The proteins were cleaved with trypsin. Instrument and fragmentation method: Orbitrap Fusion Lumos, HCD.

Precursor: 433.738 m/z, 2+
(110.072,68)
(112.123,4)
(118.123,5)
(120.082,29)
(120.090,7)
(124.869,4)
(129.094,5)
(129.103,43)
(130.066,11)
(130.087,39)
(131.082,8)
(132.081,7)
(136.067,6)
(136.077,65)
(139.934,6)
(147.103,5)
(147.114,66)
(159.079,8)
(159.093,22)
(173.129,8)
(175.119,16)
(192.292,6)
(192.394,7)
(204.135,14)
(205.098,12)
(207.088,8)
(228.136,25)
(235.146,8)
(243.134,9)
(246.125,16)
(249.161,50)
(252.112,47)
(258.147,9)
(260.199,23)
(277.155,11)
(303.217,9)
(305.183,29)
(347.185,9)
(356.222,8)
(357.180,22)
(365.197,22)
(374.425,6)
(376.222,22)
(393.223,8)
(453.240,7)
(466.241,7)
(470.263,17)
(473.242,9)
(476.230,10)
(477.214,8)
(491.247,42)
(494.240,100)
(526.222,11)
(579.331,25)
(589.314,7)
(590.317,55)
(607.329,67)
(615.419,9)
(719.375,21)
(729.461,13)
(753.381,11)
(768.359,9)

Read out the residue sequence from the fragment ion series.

Precursor m/z = 433.738, charge = 2+, neutral mass = 865.461 Da.

The y ladder begins at 19.018 (water plus a proton) and is read from the C-terminus:
y1 147.114: +128.096 = K
y2 204.135: +57.021 = G
y3 305.183: +101.048 = T
y(n) 590.317: +285.134 = tentatively E + R, or V + W, order unknown
y(n) 753.381: +163.064 = Y
Going from the last y ion to the whole peptide (MH+): 113.09 = L/I

We read the b series from the N-terminus, starting from a proton (1.007):
b2 277.155: +276.148 = tentatively L/I + Y, order unknown
b3 376.222: +99.067 = V
b4 491.247: +115.025 = a gap consistent with D

Across the two ladders, b 491.247 to the complement of y 305.183: 71.05 = A

Partial sequence: LYV[115.025 Da]ATGK. I and L are not distinguished.

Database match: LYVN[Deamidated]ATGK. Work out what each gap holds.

115.025 Da is N[Deamidated], whose residues add up to 115.027.
Calculated mass 865.455 Da; observed 865.461 Da.

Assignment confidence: confident
Marked peaks: 129.103 is y(1)-H2O, 130.087 is y(1)-NH3, 136.077 is immonium Y, 147.114 is y(1), 204.135 is y(2), 246.125 is y(5)++, 249.161 is a(2), 277.155 is b(2), 305.183 is y(3), 376.222 is b(3), 473.242 is b(4)-H2O, 491.247 is b(4), 590.317 is y(6), 753.381 is y(7)